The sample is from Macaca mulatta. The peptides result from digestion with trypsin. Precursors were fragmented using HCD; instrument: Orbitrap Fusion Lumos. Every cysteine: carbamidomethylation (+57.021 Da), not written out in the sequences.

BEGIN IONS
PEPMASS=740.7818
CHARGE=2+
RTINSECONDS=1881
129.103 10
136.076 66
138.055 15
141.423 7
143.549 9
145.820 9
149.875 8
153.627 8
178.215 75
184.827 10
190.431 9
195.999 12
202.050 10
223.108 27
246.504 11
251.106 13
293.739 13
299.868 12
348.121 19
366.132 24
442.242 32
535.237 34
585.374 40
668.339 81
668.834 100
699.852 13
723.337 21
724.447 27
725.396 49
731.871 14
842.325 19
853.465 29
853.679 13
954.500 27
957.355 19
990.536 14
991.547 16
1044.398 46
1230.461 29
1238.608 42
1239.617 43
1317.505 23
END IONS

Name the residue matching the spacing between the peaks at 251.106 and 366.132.
Gap of 115.026 observed, consistent with residue mass 115.027 for aspartate (D).

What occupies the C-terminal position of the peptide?
Residue: lysine (K).

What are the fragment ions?
535.24 = y5, 842.33 = y7, 957.36 = y8, 1044.40 = y9, 1230.46 = y11, 1317.51 = y12, 251.11 = b2, 366.13 = b3, 129.10 = y1-H2O, 348.12 = b3-H2O, 223.11 = a2, 136.08 = Imm-Y

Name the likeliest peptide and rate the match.
1) YSDASDCFGEDSK (0.99)